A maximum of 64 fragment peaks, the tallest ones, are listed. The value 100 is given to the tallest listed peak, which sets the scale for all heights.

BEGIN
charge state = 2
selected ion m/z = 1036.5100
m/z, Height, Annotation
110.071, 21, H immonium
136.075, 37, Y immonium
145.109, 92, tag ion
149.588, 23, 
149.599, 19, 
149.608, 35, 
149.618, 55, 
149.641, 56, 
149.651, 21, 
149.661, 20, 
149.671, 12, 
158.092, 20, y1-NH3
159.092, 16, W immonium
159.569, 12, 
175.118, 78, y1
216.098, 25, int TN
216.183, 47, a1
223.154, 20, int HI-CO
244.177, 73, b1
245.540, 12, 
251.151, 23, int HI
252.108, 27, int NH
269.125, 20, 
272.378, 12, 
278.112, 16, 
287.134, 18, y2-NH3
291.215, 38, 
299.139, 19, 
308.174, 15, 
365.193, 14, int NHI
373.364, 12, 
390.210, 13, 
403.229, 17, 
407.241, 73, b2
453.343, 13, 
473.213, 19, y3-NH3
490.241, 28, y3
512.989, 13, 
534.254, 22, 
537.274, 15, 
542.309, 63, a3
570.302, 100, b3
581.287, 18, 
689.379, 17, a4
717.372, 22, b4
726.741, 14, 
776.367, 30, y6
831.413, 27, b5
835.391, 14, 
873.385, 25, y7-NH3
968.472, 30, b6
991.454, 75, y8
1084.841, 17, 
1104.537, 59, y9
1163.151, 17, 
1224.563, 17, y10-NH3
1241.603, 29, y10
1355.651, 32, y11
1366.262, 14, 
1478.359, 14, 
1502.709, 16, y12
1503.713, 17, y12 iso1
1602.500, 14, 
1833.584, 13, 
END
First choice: (itraq4)-VYYFNHITNASQWER
Posterior probability: 99%
Elemental formula: C93[13C]3H134N25[15N]O26; Mass error: +1.0 ppm; Matched intensity: 65%; Bond coverage: 10 of 14; Organism: Mus musculus

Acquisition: Material from Mus musculus was analysed. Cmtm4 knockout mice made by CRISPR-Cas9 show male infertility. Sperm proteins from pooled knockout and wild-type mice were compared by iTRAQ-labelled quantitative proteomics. The sample: material: sperm; itraq mix: Cmtm4 knockout and wild type. Proteolysis: trypsin. Source instrument: Q Exactive.